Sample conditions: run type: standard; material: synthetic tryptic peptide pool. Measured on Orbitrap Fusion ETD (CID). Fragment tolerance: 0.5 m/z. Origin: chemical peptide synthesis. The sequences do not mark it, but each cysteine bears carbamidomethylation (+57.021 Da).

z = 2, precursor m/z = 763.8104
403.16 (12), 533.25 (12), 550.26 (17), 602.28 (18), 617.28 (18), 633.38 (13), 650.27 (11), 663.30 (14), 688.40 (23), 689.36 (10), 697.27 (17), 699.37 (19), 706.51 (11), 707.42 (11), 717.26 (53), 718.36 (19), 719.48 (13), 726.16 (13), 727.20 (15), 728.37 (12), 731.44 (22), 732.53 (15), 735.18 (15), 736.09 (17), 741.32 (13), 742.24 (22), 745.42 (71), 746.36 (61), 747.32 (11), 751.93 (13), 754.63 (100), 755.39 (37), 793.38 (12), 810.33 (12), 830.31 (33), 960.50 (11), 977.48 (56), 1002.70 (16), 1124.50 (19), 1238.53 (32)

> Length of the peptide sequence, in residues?
13 residues in total.

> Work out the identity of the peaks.
602.28 = y6; 717.26 = y7; 830.31 = y8; 977.48 = y9; 1124.50 = y10; 1238.53 = y11; 403.16 = b3; 550.26 = b4; 697.27 = b5; 810.33 = b6; 533.25 = b4-NH3; 793.38 = b6-NH3; 754.63 = precursor-H2O 2+; 718.36 = y7 iso1

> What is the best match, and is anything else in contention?
CQNFFIDSCAAHG (confident, 99%)